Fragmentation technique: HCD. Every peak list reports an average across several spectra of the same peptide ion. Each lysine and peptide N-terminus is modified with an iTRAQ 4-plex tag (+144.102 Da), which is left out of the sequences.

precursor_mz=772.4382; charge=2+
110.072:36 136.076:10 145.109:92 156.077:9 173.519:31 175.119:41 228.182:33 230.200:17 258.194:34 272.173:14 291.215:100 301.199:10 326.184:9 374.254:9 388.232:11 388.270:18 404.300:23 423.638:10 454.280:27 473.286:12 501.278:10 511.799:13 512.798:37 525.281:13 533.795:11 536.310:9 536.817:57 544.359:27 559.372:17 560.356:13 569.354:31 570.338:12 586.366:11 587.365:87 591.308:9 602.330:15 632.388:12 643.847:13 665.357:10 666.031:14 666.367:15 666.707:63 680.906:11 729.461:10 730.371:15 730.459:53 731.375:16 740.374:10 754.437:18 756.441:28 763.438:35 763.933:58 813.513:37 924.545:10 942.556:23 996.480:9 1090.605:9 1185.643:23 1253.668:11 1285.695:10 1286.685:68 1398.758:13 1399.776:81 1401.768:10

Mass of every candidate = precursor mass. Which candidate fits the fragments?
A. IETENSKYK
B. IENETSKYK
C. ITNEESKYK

(C)
b and y ions matched to peaks: 9 for A, 10 for B and 14 for C.

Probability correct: 99%
Assigned peaks: immonium Y = 136.076, whole tag = 145.109, a1+ = 230.200, b1+ = 258.194, y1+ = 291.215, y2+ = 454.280, b3+ = 473.286, y6++ = 536.310, b4+ = 602.330, y8++ = 643.847, b5+ = 731.375, precursor-H2O++ = 763.438, precursor-NH3++ = 763.933, y4+ = 813.513, y5-H2O+ = 924.545, y5+ = 942.556, b7+ = 1090.605, y7+ = 1185.643, b8+ = 1253.668, y8+ = 1286.685